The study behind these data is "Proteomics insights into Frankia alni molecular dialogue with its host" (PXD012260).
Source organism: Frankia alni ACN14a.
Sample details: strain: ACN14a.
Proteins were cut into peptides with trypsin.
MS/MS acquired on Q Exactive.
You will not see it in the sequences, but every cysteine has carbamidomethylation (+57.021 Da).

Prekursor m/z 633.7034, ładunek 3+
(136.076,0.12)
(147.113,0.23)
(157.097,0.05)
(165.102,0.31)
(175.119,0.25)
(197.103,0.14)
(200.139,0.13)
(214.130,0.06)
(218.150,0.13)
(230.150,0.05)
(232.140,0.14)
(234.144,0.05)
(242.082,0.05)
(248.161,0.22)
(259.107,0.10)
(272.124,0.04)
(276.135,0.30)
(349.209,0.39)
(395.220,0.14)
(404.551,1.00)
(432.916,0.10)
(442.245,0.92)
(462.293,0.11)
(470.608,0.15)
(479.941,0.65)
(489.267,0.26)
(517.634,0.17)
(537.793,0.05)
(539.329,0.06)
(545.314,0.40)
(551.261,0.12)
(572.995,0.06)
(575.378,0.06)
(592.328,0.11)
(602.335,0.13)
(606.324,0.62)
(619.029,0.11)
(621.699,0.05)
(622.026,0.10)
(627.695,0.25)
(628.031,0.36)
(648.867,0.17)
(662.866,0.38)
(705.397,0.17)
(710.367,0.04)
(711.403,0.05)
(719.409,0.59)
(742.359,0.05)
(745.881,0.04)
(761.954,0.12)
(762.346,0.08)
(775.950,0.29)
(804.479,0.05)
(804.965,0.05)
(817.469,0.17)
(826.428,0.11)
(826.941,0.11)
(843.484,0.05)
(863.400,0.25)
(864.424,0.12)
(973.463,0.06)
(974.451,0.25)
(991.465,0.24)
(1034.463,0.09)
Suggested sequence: GRPRPSAPGTPHLLITTK
How sure: confident
PTMs: none
Elemental formula: C84H143N27O23
Mass error: +1.8 ppm
Intensity explained: 35%
Backbone bonds with an ion: 10 of 17
Measured neutral mass: 1898.088 Da
Peak identities: 147.113 (y1); 248.161 (y2); 349.209 (y3); 462.293 (y4); 575.378 (y5); 843.484 (y16++); 214.130 (b2); 234.144 (b4++); 489.267 (b10++); 537.793 (b11++); 606.324 (b12++); 662.866 (b13++); 719.409 (b14++); 775.950 (b15++); 230.150 (y2-H2O); 197.103 (b2-NH3); 817.469 (b16-H2O++); 627.695 (precursor-H2O+++); 628.031 (precursor-NH3+++)